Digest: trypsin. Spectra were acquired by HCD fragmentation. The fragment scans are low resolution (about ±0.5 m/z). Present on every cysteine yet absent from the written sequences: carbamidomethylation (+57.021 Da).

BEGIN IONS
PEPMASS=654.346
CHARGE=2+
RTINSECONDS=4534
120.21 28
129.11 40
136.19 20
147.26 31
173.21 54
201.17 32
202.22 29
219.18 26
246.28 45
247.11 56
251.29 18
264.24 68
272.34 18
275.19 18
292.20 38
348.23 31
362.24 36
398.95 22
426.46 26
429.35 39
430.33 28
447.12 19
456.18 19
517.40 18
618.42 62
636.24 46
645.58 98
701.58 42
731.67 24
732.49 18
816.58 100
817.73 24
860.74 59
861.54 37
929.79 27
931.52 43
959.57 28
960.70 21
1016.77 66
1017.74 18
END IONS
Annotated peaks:
m/z 136.19: Y immonium
m/z 147.26: y1
m/z 246.28: y2
m/z 264.24: a2
m/z 275.19: b2-NH3
m/z 292.20: b2
m/z 362.24: b3-NH3
m/z 645.58: prec-H2O²⁺
m/z 701.58: y7
m/z 816.58: y8
m/z 817.73: y8 isotope
m/z 929.79: y9
m/z 931.52: b9-H2O
m/z 1016.77: y10
m/z 1017.74: y10 isotope
Putative peptide: QYSIDEAAALVK (confidence 99%)
Modified residues: none
Elemental formula: C58H94N14O20
Monoisotopic mass: 1306.6769 Da
Matched intensity: 46%
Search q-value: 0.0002
Protein's organism: Deinococcus radiodurans
Precursor neutral mass: 1306.677 Da
Order taken from the database: Q1-Y2, E6-L10